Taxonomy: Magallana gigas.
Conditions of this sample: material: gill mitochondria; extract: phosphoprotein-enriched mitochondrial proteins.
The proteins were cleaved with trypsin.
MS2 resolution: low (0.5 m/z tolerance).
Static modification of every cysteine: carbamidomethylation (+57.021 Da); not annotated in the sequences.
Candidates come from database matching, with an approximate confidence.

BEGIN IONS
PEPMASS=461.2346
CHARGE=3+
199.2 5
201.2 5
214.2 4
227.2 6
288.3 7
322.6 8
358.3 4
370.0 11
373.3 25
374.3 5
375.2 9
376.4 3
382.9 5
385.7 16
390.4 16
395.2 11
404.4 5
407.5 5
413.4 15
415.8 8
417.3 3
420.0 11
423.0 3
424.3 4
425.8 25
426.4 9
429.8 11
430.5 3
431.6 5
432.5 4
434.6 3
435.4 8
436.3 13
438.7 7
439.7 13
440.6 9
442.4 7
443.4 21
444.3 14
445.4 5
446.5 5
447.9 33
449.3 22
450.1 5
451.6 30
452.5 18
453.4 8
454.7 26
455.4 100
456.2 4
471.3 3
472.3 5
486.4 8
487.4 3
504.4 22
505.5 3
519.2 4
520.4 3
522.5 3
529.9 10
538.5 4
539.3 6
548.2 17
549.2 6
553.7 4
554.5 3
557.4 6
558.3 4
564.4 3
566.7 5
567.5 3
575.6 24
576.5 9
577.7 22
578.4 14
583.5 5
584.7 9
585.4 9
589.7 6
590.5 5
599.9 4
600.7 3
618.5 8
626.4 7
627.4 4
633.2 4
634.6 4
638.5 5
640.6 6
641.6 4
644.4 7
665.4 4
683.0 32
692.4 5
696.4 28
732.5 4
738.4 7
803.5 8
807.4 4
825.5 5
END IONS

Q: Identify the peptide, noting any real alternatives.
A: NVETLSYAEVEK
Probability correct: 99%

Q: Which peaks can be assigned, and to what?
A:
- 455.4: prec-H2O+++
- 575.6: y5
- 504.4: y4
- 413.4: y7++
- 439.7: b8++
- 370.0: y6++
- 576.5: y5 isotope
- 375.2: y3
- 584.7: y10++
- 486.4: y4-H2O
- 738.4: y6
- 644.4: b6
- 825.5: y7
- 214.2: b2
- 505.5: y4 isotope

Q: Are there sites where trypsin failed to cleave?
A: Count: 0.

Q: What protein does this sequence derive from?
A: Dihydrolipoyllysine-residue succinyltransferase component of 2-oxoglutarate dehydrogenase complex, mitochondrial (A0A8W8I7C5), residues 373 to 384; it is shared, with other genes numbering 5.

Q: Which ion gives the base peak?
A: Peak at m/z 455.4, assigned prec-H2O+++: the whole peptide after loss of water.